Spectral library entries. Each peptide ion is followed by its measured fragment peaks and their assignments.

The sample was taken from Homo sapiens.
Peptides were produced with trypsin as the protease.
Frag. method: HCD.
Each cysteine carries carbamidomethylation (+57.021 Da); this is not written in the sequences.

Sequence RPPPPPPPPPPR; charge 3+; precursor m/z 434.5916
(126.056 47);
(129.103 25);
(162.114 354);
(167.119 24) [internal PP-CO];
(175.120 33) [y1];
(176.112 474) [b3^2];
(195.114 90) [internal PP];
(208.955 38);
(210.641 147);
(210.952 91);
(212.141 13);
(212.950 30);
(224.639 1000) [b4^2];
(233.644 25) [y4^2];
(254.163 327) [b2];
(259.168 29);
(272.173 11) [y2];
(273.165 504) [b5^2];
(282.170 68) [y5^2];
(309.195 21);
(321.692 167) [b6^2];
(322.920 39);
(330.699 86) [y6^2];
(351.217 119) [b3];
(352.202 27) [y3-NH3];
(369.228 82) [y3];
(370.219 52) [b7^2];
(379.223 51) [y7^2];
(406.249 22);
(427.749 38) [y8^2];
(448.271 63) [b4];
(449.255 46) [y4-NH3];
(466.281 302) [y4];
(476.279 32) [y9^2];
(545.324 49) [b5];
(546.311 47) [y5-NH3];
(563.335 589) [y5];
(642.377 42) [b6];
(643.371 10);
(660.388 450) [y6];
(757.443 101) [y7];
(854.497 32) [y8]
How sure: 0.95

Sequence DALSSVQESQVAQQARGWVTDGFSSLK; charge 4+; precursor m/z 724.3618
(101.072 324) [imm Q];
(102.055 147) [imm E];
(110.071 151);
(120.081 383) [imm F];
(129.102 224) [y1-H2O];
(130.065 136);
(130.086 149) [y1-NH3];
(136.076 382);
(147.113 266) [y1];
(159.077 549) [a2];
(159.092 126) [imm W];
(173.129 110) [internal LS-CO];
(183.149 162);
(187.071 545) [b2];
(201.124 159) [internal LS];
(211.144 136);
(216.098 156) [internal SQ];
(228.135 177) [internal VQ];
(256.129 152);
(258.108 165) [internal QE];
(260.197 114) [y2];
(300.155 361) [b3];
(327.130 138);
(376.223 109);
(387.186 151) [b4];
(434.261 133) [y4];
(468.242 124) [y9-H2O^2];
(478.763 147);
(555.277 201) [b6-H2O];
(564.281 147);
(573.283 108) [b6];
(638.353 382) [y6];
(702.332 134);
(706.353 117);
(711.015 217);
(712.371 236) [y13^2];
(739.381 118);
(748.714 278);
(753.378 214) [y7];
(763.383 110);
(768.719 115);
(776.402 238) [y14^2];
(806.427 109);
(806.899 226);
(807.408 252);
(825.089 143);
(830.394 152) [b8];
(831.411 150) [y15-H2O^2];
(840.427 493) [y15^2];
(854.423 345) [y8];
(867.429 129) [y16-NH3^2];
(875.949 1000) [y16^2];
(925.479 669) [y17^2];
(941.451 125);
(953.488 165) [y9];
(960.477 178);
(989.507 252) [y18^2];
(990.513 284);
(1033.028 321) [y19^2];
(1097.548 318) [y20^2];
(1123.057 128);
(1153.063 131) [y21-NH3^2];
(1161.567 140) [y21^2];
(1214.633 144)
How sure: 0.99